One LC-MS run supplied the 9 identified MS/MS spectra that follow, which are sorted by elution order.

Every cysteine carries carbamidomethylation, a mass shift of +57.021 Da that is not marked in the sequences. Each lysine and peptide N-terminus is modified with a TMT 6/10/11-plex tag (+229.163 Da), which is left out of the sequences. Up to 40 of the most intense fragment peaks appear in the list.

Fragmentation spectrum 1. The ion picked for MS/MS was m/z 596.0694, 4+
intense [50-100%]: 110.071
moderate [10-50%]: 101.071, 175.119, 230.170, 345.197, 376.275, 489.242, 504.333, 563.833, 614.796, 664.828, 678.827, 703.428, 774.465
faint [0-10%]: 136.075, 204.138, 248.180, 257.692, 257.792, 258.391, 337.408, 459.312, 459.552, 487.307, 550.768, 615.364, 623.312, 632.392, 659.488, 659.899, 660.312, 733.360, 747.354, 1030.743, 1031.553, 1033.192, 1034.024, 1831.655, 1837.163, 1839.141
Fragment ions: y1 376.275 | y2 504.333 | y3 632.392 | y4 703.428 | y5 774.465 | b1 345.197 | b7++ 550.768 | b8++ 614.796 | b9++ 678.827 | b10++ 747.354 | y2-NH3 487.307 | y3-NH3 615.364 | imm. Q 101.071 | imm. H 110.071 | whole tag 230.170
Top hit: DFRDHAEQQHIAAQQK at M+1 (prob. 99%)
Protein: SOSS complex subunit C (Inip, Q3TXT3)

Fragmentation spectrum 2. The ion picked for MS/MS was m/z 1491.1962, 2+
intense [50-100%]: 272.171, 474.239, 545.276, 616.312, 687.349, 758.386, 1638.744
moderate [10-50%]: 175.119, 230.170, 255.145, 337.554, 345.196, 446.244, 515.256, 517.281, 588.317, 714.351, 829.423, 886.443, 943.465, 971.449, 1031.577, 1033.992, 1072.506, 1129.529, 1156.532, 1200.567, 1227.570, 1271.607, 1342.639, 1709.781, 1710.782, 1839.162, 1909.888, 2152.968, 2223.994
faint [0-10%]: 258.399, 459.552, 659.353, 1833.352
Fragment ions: y1 175.119 | y2 272.171 | y5 515.256 | y8 714.351 | y11 971.449 | y14 1156.532 | y15 1227.570 | y19 1638.744 | y20 1709.781 | b1 345.196 | b2 474.239 | b3 545.276 | b4 616.312 | b5 687.349 | b6 758.386 | b7 829.423 | b8 886.443 | b9 943.465 | b10 1072.506 | b11 1129.529 | b12 1200.567 | b13 1271.607 | b14 1342.639 | y2-NH3 255.145 | a2 446.244 | a3 517.281 | a4 588.317 | a5 659.353 | whole tag 230.170 | y20 isotope 1710.782
Top hit: DEAAAAAGGEGAAAPGEQAGGAGAEGAAGGEPR at M+1 (prob. 99%)
Protein: Myristoylated alanine-rich C-kinase substrate (Marcks, P26645)

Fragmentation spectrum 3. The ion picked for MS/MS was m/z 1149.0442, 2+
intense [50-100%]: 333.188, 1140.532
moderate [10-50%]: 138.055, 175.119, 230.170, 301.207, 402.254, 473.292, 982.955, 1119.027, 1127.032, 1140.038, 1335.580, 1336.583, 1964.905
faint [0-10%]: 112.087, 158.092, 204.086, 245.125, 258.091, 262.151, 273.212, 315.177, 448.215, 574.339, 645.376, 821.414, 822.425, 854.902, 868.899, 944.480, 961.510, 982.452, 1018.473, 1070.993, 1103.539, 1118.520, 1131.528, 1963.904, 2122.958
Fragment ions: y1 175.119 | y2 262.151 | y3 333.188 | y4 448.215 | y7 821.414 | y11 1335.580 | b1 301.207 | b2 402.254 | b3 473.292 | b4 574.339 | b5 645.376 | b7 961.510 | b15 1963.904 | b15++ 982.452 | y1-NH3 158.092 | y2-NH3 245.125 | y3-H2O 315.177 | b7-NH3 944.480 | a1 273.212 | prec-NH3++ 1140.038 | int(PC) 258.091 | imm. R-NH3 112.087 | whole tag 230.170 | y7 isotope 822.425 | b15++ isotope 982.955 | prec-NH3++ isotope 1140.532 | y11 isotope 1336.583 | b15 isotope 1964.905
Top hit: ATATACRPCPCPYIDASR at M+1 (prob. 99%)
Protein: Basement membrane-specific heparan sulfate proteoglycan core protein (Hspg2, Q05793)

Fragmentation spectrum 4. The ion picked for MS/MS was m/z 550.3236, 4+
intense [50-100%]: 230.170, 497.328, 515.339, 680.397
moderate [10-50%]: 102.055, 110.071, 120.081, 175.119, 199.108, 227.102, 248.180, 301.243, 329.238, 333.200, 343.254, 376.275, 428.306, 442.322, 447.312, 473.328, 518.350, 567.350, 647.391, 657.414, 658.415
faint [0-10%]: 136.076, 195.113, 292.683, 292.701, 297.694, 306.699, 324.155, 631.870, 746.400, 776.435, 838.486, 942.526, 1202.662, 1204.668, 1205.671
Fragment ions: y1 376.275 | y2 447.312 | y3 518.350 | y4 647.391 | y5 776.435 | y6++ 567.350 | y7++ 631.870 | y8++ 680.397 | b1 329.238 | b2 428.306 | b3 515.339 | b6 838.486 | b3-H2O 497.328 | a1 301.243 | int(PP) 195.113 | int(PE-CO) 199.108 | int(PE) 227.102 | int(PPE) 324.155 | imm. E 102.055 | whole tag 230.170
Top hit: VVSPPEPEKEEAAK at M+1 (prob. 99%)
Protein: Cell cycle and apoptosis regulator protein 2 (Ccar2, Q8VDP4)

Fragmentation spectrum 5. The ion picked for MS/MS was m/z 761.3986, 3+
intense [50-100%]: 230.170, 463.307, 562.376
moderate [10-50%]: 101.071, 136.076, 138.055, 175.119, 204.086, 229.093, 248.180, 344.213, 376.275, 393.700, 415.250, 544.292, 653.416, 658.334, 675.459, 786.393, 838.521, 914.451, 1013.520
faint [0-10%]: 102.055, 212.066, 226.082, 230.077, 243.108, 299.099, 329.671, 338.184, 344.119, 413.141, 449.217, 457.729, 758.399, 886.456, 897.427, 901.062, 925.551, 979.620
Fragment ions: y1 376.275 | y2 463.307 | y3 562.376 | y4 675.459 | y5 838.521 | y6 925.551 | b1 344.213 | b2 415.250 | b3 544.292 | b4 658.334 | b5 786.393 | b6 914.451 | b7 1013.520 | b6-NH3 897.427 | a5 758.399 | a6 886.456 | int(NN) 229.093 | int(ND) 230.077 | int(NQ) 243.108 | int(NND) 344.119 | imm. Q 101.071 | imm. E 102.055 | imm. Y 136.076 | whole tag 230.170
Top hit: NAENQQVNNDSYLVSK at M+1 (prob. 98%)
Protein: Large subunit GTPase 1 homolog (Lsg1, Q3UM18)

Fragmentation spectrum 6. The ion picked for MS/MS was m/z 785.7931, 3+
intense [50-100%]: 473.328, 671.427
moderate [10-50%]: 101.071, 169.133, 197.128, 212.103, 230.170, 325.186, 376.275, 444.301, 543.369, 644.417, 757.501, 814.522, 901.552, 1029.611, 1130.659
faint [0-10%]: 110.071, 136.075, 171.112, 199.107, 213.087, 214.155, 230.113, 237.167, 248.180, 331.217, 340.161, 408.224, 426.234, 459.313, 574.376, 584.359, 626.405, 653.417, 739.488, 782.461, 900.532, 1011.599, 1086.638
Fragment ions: y1 376.275 | y2 473.328 | y2++ 237.167 | y3 574.376 | y4 671.427 | y6 900.532 | b1 331.217 | b2 444.301 | b3 543.369 | b4 644.417 | b5 757.501 | b6 814.522 | b7 901.552 | b8 1029.611 | b9 1130.659 | y4-H2O 653.417 | y5-NH3 782.461 | b4-H2O 626.405 | b5-H2O 739.488 | b8-H2O 1011.599 | int(PV-CO) 169.133 | int(LG) 171.112 | int(PV) 197.128 | int(TP) 199.107 | int(QT-H2O) 212.103 | int(QT) 230.113 | int(PVQ) 325.186 | int(QTPV) 426.234 | imm. Q 101.071 | whole tag 230.170
Top hit: TLVTLGSQTPVQTQPTPK at M+1 (prob. 98%)

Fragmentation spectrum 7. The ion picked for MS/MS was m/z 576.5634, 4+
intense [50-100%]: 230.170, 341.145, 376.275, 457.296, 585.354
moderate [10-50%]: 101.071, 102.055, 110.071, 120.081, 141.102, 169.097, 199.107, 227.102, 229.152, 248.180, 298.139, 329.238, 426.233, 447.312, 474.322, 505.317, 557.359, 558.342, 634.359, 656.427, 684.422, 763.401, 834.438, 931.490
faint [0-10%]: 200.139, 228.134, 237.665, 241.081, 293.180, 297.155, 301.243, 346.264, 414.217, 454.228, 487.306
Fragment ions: y1 376.275 | y2 505.317 | y3 634.359 | y4 763.401 | y5 834.438 | y6 931.490 | b1 329.238 | b2 457.296 | b3 585.354 | b4 684.422 | y2-H2O 487.306 | a1 301.243 | a3 557.359 | a4 656.427 | int(PA-CO) 141.102 | int(PA) 169.097 | int(PE-CO) 199.107 | int(QV-CO) 200.139 | int(PE) 227.102 | int(QV) 228.134 | int(PAE) 298.139 | int(PEN) 341.145 | int(QVPE) 454.228 | imm. Q 101.071 | imm. E 102.055 | imm. F 120.081 | whole tag 230.170
Top hit: VQQVPENISFPAEEEK at M+1 (prob. 98%)
Protein: Isoleucine--tRNA ligase, cytoplasmic (Iars1, Q8BU30)

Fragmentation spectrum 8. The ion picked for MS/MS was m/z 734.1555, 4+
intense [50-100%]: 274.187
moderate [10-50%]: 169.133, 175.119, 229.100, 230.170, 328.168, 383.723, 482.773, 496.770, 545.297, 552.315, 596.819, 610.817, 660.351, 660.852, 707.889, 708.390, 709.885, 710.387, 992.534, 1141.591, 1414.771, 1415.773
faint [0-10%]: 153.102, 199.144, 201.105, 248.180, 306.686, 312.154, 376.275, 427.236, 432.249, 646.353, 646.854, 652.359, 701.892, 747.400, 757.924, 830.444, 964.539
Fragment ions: y1 175.119 | y2 274.187 | y7++ 552.315 | y10 1414.771 | y10++ 707.889 | b3++ 306.686 | b5++ 383.723 | b6++ 432.249 | b7 992.534 | b7++ 496.770 | b8++ 545.297 | b9++ 610.817 | b10++ 660.351 | b11++ 709.885 | b4-NH3 652.359 | a7 964.539 | int(VV) 199.144 | int(PM-CO) 201.105 | int(PM) 229.100 | int(PVD) 312.154 | int(PMV) 328.168 | int(PMVV) 427.236 | whole tag 230.170 | b10++ isotope 660.852 | y10++ isotope 708.390 | b11++ isotope 710.387 | y10 isotope 1415.773
Top hit: RPEGPPEPMVVVPVDVEKEDVR at M+2 (prob. 99%)
Protein: Protein-tyrosine kinase 2-beta (Ptk2b, Q9QVP9)

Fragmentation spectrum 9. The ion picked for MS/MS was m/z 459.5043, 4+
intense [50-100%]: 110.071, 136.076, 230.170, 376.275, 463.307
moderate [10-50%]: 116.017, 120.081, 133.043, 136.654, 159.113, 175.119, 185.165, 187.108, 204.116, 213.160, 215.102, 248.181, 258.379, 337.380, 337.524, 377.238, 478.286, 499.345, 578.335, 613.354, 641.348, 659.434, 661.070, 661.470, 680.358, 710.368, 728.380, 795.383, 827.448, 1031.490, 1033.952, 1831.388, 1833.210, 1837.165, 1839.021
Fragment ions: y1 376.275 | y2 463.307 | y4 680.358 | y5 795.383 | b1 377.238 | b2 478.286 | b3 641.348 | b4 728.380 | b5 827.448 | b4-H2O 710.368 | a3 613.354 | int(SV-CO) 159.113 | int(VL-CO) 185.165 | int(SV) 187.108 | int(VL) 213.160 | int(VD) 215.102 | imm. F 120.081 | imm. C(cam) 133.043 | imm. Y 136.076 | whole tag 230.170
Top hit: FTYSVLVDGCSK at M+1 (prob. 90%)
Protein: Collagen alpha-2(I) chain (Col1a2, Q01149)

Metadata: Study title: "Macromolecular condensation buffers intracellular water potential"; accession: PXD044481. The sample is from Mus musculus. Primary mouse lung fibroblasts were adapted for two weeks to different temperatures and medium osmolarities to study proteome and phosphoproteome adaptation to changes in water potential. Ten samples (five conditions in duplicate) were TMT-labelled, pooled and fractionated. Lysis in urea, Lys-C/trypsin digestion, TMT10plex labelling, pooled, basic pH reverse-phase fractionation into 18 fractions, nanoLC-MS/MS on Q Exactive Plus, data-dependent acquisition. Recorded for this sample: material: primary lung fibroblasts; tmt channels: control, hypoosmotic, hyperosmotic, low temperature, high temperature (duplicates) mixed in one run. The proteins had been digested by trypsin. How were the ions fragmented? By HCD.